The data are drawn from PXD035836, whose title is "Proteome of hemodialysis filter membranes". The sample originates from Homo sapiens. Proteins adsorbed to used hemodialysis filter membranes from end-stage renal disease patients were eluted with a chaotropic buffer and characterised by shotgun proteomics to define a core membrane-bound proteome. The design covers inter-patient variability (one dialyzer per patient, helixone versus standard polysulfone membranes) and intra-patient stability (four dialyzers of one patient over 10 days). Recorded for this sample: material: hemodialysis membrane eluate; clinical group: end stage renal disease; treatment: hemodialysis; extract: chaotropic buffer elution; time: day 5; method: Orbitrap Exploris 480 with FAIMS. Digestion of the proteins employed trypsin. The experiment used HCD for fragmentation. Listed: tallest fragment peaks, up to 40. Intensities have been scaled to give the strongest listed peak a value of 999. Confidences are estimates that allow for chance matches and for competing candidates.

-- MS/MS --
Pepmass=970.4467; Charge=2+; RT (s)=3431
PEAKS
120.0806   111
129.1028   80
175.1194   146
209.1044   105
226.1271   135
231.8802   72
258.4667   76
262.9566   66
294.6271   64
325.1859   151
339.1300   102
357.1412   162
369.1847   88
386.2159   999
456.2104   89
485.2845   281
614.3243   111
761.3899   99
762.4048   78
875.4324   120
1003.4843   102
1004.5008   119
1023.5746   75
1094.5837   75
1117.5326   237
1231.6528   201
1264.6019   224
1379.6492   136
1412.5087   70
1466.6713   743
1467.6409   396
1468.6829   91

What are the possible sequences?
EASSVSDFNQNFEVPNR, probability 99%

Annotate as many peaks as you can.
120.0806 (F immonium) | 175.1194 (y_1) | 357.1412 (b_4-18) | 369.1847 (y_3-17) | 386.2159 (y_3) | 456.2104 (b_5-18) | 485.2845 (y_4) | 614.3243 (y_5) | 761.3899 (y_6) | 875.4324 (y_7) | 1003.4843 (y_8) | 1117.5326 (y_9) | 1264.6019 (y_10) | 1379.6492 (y_11) | 1466.6713 (y_12)

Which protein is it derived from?
Myeloid cell nuclear differentiation antigen (MNDA, P41218), residues 282 to 298.

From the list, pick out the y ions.
y1, y3, y4, y5, y6, y7, y8, y9, y10, y11 and y12.

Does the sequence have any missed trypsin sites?
No site was missed.